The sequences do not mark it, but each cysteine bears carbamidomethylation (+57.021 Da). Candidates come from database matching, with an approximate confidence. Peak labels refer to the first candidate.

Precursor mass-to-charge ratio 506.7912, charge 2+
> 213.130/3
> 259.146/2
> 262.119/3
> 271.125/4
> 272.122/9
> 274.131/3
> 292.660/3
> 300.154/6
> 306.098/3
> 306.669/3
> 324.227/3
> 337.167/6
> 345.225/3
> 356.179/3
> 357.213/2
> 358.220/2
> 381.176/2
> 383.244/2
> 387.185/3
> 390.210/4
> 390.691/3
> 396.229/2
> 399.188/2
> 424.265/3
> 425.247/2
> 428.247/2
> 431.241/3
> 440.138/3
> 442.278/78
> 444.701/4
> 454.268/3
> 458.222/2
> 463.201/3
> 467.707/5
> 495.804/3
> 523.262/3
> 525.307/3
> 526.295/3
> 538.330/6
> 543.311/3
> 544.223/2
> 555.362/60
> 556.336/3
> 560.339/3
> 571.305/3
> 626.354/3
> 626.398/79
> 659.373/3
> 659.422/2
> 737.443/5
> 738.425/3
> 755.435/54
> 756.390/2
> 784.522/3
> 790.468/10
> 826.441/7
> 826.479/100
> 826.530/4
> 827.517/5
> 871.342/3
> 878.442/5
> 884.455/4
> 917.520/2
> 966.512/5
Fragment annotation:
m/z 345.225: y3
m/z 442.278: y4
m/z 555.362: y5
m/z 626.398: y6
m/z 755.435: y7
m/z 826.479: y8
m/z 387.185: b4
m/z 458.222: b5
m/z 571.305: b6
m/z 424.265: y4-H2O
m/z 425.247: y4-NH3
m/z 538.330: y5-NH3
m/z 737.443: y7-H2O
m/z 738.425: y7-NH3
m/z 454.268: y9-H2O++
m/z 543.311: a6
m/z 272.122: int(AEA)
m/z 300.154: int(VAE)
m/z 324.227: int(LPL)
Possible peptides:
1. SVAEALPLGR (confidence 99%)
PTMs: none
Formula: C44H77N13O14
Calculated monoisotopic mass: 1011.5713 Da
Precursor error: -3.4 ppm
Explained intensity: 74%
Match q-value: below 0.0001
Organism: Caulobacter vibrioides
Precursor neutral mass: 1011.568 Da
Order not fixed by the main ion series: S1-V2, L8-R10

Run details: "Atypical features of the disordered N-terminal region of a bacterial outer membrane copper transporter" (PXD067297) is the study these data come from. The sample was taken from Caulobacter vibrioides NA1000. Sample details: strain: NA1000; medium: PYE. For digestion, trypsin was used. MS instrument: timsTOF Pro.